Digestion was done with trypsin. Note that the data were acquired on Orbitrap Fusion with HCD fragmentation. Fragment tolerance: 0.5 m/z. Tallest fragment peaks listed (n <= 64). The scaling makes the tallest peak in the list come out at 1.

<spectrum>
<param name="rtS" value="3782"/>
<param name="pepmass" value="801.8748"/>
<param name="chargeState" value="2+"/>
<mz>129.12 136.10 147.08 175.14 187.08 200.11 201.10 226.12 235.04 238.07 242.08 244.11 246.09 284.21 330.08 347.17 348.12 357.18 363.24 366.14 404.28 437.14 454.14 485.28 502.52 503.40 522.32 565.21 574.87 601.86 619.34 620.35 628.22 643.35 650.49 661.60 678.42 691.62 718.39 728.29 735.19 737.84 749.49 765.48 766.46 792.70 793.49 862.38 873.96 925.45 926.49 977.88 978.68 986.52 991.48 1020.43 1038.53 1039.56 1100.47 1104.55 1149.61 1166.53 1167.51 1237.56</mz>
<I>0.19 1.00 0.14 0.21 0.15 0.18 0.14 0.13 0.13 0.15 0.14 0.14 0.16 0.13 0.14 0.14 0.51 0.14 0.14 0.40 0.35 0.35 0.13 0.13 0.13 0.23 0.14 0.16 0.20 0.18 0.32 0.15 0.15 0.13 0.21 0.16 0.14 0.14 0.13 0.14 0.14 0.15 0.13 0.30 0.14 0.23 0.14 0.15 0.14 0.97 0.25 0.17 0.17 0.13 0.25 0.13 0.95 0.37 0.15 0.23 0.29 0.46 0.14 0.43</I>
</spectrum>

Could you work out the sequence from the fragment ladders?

The neutral mass is 1601.735 Da for the 2+ precursor at m/z 801.8748.

y ladder as read from the C-terminus, with water plus a proton (19.018) as the base:
y1 147.08: +128.06 = K/Q
y2 246.09: +99.01 = V
y3 347.17: +101.08 = T
y4 404.28: +57.11 = G
y5 503.40: +99.12 = V
y6 650.49: +147.09 = F
y7 765.48: +114.99 = D
y8 925.45: +159.97 = C(+57.02)
y9 1038.53: +113.08 = L/I
y10 1166.53: +128.00 = K/Q
y11 1237.56: +71.03 = A
Step from the final y ion to the whole peptide (MH+): 365.18 = residues left unassigned

With a proton (1.007) as the starting point, the b ladder from the N-terminus reads:
b? 366.14: +365.13 = residues left unassigned
b? 437.14: +71.00 = A
b? 565.21: +128.07 = K/Q
b? 678.42: +113.21 = L/I
b? 1100.47: +422.05 = residues left unassigned

Result: <365.13>A(K/Q)LC[Carbamidomethyl]DFVGTV(K/Q), incomplete where a mass is shown. Leu and Ile weigh the same, so both are written L.

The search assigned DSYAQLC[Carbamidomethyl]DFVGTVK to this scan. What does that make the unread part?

365.13 = DSY (calculated 365.122)
Peptide mass: 1601.740 Da (calculated).

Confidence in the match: 0.99
Assigned peaks: y1 147.08, y2 246.09, y3 347.17, y4 404.28, y5 503.40, y6 650.49, y7 765.48, y8 925.45, y9 1038.53, y10 1166.53, y11 1237.56, y11++ 619.34, b3 366.14, b4 437.14, b5 565.21, b6 678.42, b9 1100.47, y1-H2O 129.12, y5-H2O 485.28, y10-NH3 1149.61, b3-H2O 348.12, a2 175.14, Imm-Y 136.10, y7 iso1 766.46, y8 iso1 926.49, y9 iso1 1039.56, y10 iso1 1167.51